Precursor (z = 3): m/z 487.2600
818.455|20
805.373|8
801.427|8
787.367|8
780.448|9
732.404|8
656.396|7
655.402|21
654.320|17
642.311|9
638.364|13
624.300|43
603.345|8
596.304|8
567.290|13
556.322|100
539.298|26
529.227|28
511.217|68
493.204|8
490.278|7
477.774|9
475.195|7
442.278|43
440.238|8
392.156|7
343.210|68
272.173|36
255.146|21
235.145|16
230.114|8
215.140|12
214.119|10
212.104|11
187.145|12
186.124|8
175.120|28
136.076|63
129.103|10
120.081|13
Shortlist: {"[Gln->pyro-Glu]-QSTQTLYVNVAPR": "high, 99%"}
PTMs: cyclisation to pyroglutamate on the N-terminus
Chemical formula: C64H102N18O21
Explained intensity: 79%
Protein match: Vascular cell adhesion protein 1 (VCAM1, P19320)
Position in protein: 500-512
Species: Homo sapiens
Order not fixed by the main ion series: Q1-T5
Fragment ions: y1 at 175.12, y2 at 272.17, y3 at 343.21, y4 at 442.28, y5 at 556.32, y7 at 818.46, b5 at 529.23, b6 at 642.31, b7 at 805.37, y2-NH3 at 255.15, y5-NH3 at 539.30, y6-NH3 at 638.36, y7-NH3 at 801.43, b5-H2O at 511.22, b6-H2O at 624.30, b7-H2O at 787.37, VN-CO internal at 186.12, TL-CO internal at 187.15, TQ-H2O internal at 212.10, VN internal at 214.12, TL internal at 215.14, TQ internal at 230.11, immonium Y at 136.08

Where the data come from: Organism of origin: Homo sapiens. The protein sample was treated with trypsin for digestion. Frag. method: HCD.